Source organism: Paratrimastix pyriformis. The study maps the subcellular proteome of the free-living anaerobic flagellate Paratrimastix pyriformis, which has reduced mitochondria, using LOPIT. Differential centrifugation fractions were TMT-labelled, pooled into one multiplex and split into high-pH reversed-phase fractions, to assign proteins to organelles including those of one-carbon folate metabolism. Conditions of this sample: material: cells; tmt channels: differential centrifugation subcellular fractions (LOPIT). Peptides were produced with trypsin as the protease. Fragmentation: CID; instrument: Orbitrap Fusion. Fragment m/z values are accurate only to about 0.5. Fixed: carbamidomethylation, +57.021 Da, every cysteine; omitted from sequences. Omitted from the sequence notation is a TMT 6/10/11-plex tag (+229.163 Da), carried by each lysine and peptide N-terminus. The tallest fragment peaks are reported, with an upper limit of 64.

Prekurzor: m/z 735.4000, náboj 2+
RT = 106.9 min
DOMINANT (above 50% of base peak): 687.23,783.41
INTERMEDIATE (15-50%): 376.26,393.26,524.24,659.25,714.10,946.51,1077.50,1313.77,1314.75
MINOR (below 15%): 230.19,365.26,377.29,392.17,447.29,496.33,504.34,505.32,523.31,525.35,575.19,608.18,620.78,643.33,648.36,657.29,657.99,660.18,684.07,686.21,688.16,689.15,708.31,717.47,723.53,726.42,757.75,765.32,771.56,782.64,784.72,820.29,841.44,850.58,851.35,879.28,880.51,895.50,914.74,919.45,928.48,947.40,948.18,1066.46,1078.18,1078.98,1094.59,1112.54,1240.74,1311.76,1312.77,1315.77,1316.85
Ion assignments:
376.26	y_1
523.31	y_2
783.41	y_4
392.17	y_4^2
946.51	y_5
1077.50	y_6
393.26	b_1
524.24	b_2
687.23	b_3
947.40	b_5
1094.59	b_6
365.26	a_1
496.33	a_2
659.25	a_3
919.45	a_5
1066.46	a_6
726.42	precursor-18^2
377.29	y_1 iso1
525.35	b_2 iso1
688.16	b_3 iso1
Candidate: YMYPYFK
P(correct): 99%
Mods: only the fixed ones; Elemental formula: C68[13C]8H106N10[15N]2O15S; Bond coverage: 5 of 6; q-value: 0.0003; Source protein: 4-hydroxyphenylacetate decarboxylase-activating enzyme fusion protein (PAPYR_2001, A0ABQ8UUK9); Residues: 306-312; Protein's organism: Paratrimastix pyriformis; Measured neutral mass: 1468.785 Da; Order not shown by the fragments: P4-Y5